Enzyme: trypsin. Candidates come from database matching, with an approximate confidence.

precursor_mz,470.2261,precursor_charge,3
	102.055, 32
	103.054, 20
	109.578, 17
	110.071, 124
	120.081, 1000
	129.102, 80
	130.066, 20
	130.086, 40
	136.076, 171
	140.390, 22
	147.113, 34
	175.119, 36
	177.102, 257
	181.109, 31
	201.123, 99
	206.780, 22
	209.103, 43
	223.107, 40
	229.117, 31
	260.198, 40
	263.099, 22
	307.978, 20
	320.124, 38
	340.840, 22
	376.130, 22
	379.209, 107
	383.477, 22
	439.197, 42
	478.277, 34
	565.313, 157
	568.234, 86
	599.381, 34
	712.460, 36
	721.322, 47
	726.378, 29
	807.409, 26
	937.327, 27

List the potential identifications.
GFFSYNGASVGFR (99%)

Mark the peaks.
y1 at 175.119, y3 at 379.209, y4 at 478.277, y5 at 565.313, y8 at 807.409, b4 at 439.197, a2 at 177.102, Imm-F at 120.081, Imm-Y at 136.076

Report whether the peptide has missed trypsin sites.
Count: 0.

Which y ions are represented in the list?
y1, y3, y4, y5 and y8.

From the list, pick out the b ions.
b4.

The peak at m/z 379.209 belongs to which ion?
m/z: 379.209 | Ion: y3 | Description: the last 3 residues (GFR), charge 1+